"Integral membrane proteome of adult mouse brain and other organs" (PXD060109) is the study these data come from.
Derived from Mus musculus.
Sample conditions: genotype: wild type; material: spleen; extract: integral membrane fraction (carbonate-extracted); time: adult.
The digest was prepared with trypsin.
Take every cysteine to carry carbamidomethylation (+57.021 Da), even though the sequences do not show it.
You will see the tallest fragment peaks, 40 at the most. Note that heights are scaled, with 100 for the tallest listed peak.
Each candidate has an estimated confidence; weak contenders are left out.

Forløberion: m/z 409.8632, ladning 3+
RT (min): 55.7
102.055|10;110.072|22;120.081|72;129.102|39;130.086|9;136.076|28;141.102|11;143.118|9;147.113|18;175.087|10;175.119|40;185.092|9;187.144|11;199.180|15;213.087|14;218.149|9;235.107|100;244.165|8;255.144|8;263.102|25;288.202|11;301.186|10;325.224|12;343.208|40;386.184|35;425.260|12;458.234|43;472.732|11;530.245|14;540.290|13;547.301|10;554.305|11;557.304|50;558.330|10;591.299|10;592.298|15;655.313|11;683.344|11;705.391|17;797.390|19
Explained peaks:
* 175.119 = y1 +R
* 288.202 = y2 +L
* 425.260 = y3 +H
* 554.305 = y4 +E
* 683.344 = y5 +E
* 797.390 = y6 +N
* 472.732 = y7^2 +F
* 530.245 = y8^2 +D
* 386.184 = y9^3 +P
* 141.102 = a2
* 102.055 = E immonium
* 110.072 = H immonium
* 120.081 = F immonium
First choice: APDFNEEHLR - 99%
Calculated mass: 1226.5680 Da
Precursor error: -0.2 ppm
Backbone bonds with an ion: 9 of 9
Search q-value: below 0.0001
Protein match: Dedicator of cytokinesis protein 8 (Dock8, Q8C147)
Organism: Mus musculus
Observed mass: 1226.568 Da
Stretches of unproven order: none